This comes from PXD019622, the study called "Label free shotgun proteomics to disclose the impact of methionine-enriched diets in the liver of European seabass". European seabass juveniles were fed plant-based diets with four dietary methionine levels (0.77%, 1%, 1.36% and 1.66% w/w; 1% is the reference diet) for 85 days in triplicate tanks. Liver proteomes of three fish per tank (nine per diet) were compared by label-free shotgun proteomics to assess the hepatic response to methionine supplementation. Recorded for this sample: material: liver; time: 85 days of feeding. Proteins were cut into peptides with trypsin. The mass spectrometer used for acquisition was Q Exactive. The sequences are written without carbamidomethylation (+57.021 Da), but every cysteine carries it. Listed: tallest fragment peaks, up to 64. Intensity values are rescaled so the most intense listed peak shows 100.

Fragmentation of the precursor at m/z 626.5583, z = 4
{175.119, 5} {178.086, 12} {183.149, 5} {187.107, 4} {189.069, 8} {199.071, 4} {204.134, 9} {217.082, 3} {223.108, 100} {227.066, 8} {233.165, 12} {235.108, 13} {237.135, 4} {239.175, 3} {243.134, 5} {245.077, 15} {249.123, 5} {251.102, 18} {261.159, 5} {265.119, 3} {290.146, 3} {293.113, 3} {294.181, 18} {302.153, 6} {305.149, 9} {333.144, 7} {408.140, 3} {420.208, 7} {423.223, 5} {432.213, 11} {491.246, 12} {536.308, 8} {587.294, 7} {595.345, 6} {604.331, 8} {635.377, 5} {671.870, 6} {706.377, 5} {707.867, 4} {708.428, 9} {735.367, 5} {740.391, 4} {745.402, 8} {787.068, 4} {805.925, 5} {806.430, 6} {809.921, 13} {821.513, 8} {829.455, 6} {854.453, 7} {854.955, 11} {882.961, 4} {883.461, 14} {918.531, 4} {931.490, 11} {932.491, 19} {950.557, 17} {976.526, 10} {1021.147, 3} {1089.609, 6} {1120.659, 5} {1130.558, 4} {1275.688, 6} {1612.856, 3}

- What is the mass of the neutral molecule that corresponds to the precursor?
  2502.204 Da; that is (m/z − 1.00728) times 4.

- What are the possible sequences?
  SYEDFPGPPTHWLFGHVLEFK - 99%

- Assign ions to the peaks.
  294.18 y2, 423.22 y3, 536.31 y4, 635.38 y5, 829.46 y7, 976.53 y8, 1089.61 y9, 1275.69 y10, 805.93 y13++, 854.45 y14++, 882.96 y15++, 931.49 y16++, 251.10 b2, 223.11 a2, 408.14 internal-YED, 587.29 internal-PGPPTH, 806.43 y13++ isotope, 854.96 y14++ isotope

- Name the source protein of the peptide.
  aromatase (CYP4DL1, Q9YI34), residues 46 to 66 (other genes whose proteins hold it: 3).

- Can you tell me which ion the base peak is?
  The peak at m/z 223.108 comes from a2, that is, the first 2 residues (SY), charge 1+, minus CO.